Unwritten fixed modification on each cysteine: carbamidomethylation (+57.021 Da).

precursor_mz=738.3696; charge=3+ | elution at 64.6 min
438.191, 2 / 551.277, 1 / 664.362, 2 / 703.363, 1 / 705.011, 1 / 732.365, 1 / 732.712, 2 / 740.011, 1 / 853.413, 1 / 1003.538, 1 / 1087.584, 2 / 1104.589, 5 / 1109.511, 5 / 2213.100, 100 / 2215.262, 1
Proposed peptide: PPAGDILPNKTPCYITGWGR
Confidence in the match: 0.90
Modifications: only the fixed ones | Elemental formula: C100H153N27O28S | Theoretical neutral mass: 2212.1099 Da | Error: -10.4 ppm | Share of listed intensity explained: 95% | Backbone bonds with an ion: 5 of 19 | Organism: Homo sapiens | Cleavage: one end was not made by the enzyme
Annotated peaks: 438.191 (b5), 551.277 (b6), 664.362 (b7), 732.365 (precursor-H2O^3+), 732.712 (precursor-NH3^3+), 1003.538 (b10), 1087.584 (b11-NH3), 1104.589 (b11), 1109.511 (y9), 2213.100 (precursor)

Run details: The protease used was trypsin.